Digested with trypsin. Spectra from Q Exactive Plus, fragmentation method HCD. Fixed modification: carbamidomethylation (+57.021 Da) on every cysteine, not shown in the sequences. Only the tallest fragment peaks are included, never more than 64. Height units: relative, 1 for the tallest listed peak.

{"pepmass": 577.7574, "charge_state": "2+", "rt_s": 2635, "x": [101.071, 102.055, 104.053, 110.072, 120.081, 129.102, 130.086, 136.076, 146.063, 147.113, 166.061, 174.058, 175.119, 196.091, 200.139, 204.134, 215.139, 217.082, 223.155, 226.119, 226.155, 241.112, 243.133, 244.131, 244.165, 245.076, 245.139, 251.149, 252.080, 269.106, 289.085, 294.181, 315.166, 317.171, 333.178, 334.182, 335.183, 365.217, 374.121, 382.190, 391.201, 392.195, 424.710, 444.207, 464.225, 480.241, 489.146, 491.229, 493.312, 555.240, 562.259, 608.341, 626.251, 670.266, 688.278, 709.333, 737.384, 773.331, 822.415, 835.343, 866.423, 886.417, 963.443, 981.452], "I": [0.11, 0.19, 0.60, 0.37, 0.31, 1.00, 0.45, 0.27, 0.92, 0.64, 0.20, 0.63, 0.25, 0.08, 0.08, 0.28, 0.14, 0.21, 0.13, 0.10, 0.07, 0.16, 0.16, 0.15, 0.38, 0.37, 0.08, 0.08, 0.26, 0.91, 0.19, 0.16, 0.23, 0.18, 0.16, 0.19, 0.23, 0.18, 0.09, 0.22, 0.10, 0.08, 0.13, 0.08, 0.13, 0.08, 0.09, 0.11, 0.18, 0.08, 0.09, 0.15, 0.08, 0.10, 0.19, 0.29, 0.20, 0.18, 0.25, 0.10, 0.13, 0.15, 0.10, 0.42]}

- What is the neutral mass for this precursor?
  1153.500 Da, i.e. (m/z − 1.00728) × 2.

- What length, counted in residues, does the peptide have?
  Length: 9 residues.

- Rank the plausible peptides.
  {"MHIFSM(ox)NMK": "85%", "anything else": "15%"}

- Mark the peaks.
  y(1)-H2O at 129.102, b(2) at 269.106, y(1) at 147.113, imm(M) at 104.053, y(1)-NH3 at 130.086, imm(H) at 110.072, imm(F) at 120.081, y(6)-CH4SO at 709.333, y(7)-CH4SO at 822.415, b(3) at 382.190, y(6) at 773.331, a(2) at 241.112, y(7) at 886.417, y(3) at 392.195

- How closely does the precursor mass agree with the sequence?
  The calculated value is m/z 577.7614, and the resulting error is -6.9 ppm.

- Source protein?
  SUMO-activating enzyme subunit 2 (UBA2, Q9UBT2), residues 363 to 371.

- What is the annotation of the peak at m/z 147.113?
  m/z 147.113 is labelled y(1), which refers to the last residue (K), charge 1+.